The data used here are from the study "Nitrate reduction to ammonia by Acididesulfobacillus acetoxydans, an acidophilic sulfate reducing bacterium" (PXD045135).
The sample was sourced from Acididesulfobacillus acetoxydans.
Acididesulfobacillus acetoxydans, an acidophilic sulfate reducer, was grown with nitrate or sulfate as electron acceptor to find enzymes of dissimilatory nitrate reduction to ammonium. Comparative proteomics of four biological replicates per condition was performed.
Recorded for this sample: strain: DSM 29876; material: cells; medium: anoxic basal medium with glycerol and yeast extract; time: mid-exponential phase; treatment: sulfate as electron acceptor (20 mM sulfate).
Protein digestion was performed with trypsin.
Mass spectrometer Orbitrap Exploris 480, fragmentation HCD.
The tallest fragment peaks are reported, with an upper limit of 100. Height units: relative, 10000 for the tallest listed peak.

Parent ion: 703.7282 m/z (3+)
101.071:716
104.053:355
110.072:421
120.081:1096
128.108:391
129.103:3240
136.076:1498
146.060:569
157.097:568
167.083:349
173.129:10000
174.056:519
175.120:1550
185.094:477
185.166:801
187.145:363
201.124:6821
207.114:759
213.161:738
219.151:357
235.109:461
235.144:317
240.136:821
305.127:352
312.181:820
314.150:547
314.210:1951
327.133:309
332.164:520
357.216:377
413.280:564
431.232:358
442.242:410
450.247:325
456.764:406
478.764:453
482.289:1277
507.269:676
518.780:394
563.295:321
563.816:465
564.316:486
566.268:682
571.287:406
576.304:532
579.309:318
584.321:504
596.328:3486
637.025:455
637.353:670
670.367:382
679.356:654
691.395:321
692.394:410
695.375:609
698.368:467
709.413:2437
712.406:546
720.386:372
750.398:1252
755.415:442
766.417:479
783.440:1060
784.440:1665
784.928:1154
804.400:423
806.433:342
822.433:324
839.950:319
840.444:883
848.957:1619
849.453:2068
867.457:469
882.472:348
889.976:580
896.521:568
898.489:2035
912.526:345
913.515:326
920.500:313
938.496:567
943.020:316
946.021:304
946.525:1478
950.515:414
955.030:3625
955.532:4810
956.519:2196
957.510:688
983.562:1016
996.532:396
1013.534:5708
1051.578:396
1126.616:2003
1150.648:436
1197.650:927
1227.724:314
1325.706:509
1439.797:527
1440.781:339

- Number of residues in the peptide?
  Peptide length = 19 residues.

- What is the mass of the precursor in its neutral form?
  Evaluating 3 × (m/z − 1.00728) gives 2108.163 Da.

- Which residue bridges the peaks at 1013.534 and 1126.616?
  The residue mass of leucine or isoleucine (L/I) is 113.084, which matches the gap of 113.082.

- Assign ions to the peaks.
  {"Imm-Q": 101.07, "Imm-H": 110.07, "a(2)": 173.13, "y(1)": 175.12, "internal-VL-CO": 185.17, "b(2)": 201.12, "internal-VL": 213.16, "internal-GGW(kyn)": 305.13, "y(2)": 312.18, "internal-NQA": 314.15, "b(3)": 314.21, "internal-VEK": 357.22, "b(4)": 413.28, "internal-KNQA": 442.24, "y(7)++": 450.25, "b(8)++": 456.76, "y(8)++": 478.76, "y(4)": 482.29, "y(9)++": 507.27, "y(10)++": 563.82, "y(10)++ iso1": 564.32, "y(5)-NH3": 579.31, "y(5)": 596.33, "y(17)+++": 637.03, "y(6)-NH3": 692.39, "y(6)": 709.41, "y(13)++": 720.39, "y(14)++": 784.44, "y(15)-H2O++": 839.95, "y(15)-NH3++": 840.44, "y(15)++": 848.96, "y(15)++ iso1": 849.45, "y(7)-NH3": 882.47, "y(16)-NH3++": 889.98, "y(16)++": 898.49, "b(8)": 912.53, "y(17)-H2O++": 946.02, "y(17)-NH3++": 946.53, "y(17)++": 955.03, "y(17)++ iso1": 955.53, "y(8)": 956.52, "b(9)": 983.56, "y(9)": 1013.53, "y(10)": 1126.62, "y(11)": 1197.65, "y(12)": 1325.71}

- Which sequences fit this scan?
  TVLVEKNQALGGW(kyn)LNGLHR (prob. 90%)